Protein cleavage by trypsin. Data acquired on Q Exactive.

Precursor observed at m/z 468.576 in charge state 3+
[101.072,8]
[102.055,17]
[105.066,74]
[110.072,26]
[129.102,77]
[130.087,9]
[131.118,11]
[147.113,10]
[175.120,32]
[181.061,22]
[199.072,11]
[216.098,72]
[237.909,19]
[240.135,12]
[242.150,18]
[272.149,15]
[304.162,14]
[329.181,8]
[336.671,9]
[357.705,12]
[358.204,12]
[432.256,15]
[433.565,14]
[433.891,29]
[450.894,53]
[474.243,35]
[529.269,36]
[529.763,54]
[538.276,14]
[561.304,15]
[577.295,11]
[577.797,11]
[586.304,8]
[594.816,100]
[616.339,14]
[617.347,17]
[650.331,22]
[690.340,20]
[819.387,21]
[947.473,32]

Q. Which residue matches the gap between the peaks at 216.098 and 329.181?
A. The gap comes to 113.083. The residue that fits is leucine or isoleucine (L/I), residue mass 113.084.

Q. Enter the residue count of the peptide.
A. 11 residues in total.

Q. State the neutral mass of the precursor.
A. 1402.706 Da, where the mass equals 3 times (m/z − 1.00728).

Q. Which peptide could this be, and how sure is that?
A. SQLQKEEEKER, 99%

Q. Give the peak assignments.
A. 101.072 -> immonium Q, 102.055 -> immonium E, 175.120 -> y1, 199.072 -> b2-NH3, 216.098 -> b2, 242.150 -> internal QL, 272.149 -> y4-H2O^2+, 304.162 -> y2, 329.181 -> b3, 336.671 -> y5-H2O^2+, 432.256 -> y3, 474.243 -> y7^2+, 529.269 -> y8-H2O^2+, 529.763 -> y8-NH3^2+, 538.276 -> y8^2+, 561.304 -> y4, 586.304 -> y9-NH3^2+, 594.816 -> y9^2+, 650.331 -> y10-NH3^2+, 690.340 -> y5, 819.387 -> y6, 947.473 -> y7

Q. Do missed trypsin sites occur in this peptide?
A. 2: after K5 and K9.

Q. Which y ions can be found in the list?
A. y1, y2, y3, y4, y5, y6, y7, y8 and y9.